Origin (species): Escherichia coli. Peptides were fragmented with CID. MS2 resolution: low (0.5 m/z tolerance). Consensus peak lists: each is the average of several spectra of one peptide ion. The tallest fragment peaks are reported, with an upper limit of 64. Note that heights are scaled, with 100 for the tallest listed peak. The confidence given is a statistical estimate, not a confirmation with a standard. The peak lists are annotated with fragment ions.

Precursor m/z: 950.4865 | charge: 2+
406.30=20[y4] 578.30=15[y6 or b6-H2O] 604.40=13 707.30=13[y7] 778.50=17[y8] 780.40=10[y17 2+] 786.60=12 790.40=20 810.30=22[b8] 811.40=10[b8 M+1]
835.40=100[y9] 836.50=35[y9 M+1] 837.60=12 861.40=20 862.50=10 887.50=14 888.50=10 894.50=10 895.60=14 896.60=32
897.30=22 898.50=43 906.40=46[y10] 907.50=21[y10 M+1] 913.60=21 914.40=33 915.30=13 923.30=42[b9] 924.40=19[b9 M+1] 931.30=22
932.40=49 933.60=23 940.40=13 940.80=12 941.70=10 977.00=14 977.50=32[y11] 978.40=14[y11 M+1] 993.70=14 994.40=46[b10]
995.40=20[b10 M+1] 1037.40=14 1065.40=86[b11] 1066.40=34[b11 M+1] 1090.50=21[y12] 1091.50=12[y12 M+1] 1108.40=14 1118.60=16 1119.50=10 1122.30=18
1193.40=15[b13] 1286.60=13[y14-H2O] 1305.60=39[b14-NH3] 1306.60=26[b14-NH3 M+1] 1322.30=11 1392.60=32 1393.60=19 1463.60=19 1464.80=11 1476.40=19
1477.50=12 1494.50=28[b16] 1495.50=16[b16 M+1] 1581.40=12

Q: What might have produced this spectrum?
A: NPEAIADVIAAGAETASTAK (0.99)

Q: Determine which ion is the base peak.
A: The annotation at m/z 835.40 is y9, which stands for the last 9 residues (GAETASTAK), charge 1+.

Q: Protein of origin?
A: 2-hydroxy-3-oxopropionate reductase (garR, P0ABQ2), residues 32 to 51.

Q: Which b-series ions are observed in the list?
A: b8, b9, b10, b11, b13 and b16.

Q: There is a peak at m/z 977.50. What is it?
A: The identity of the m/z 977.50 peak is y11: the last 11 residues (AAGAETASTAK), charge 1+.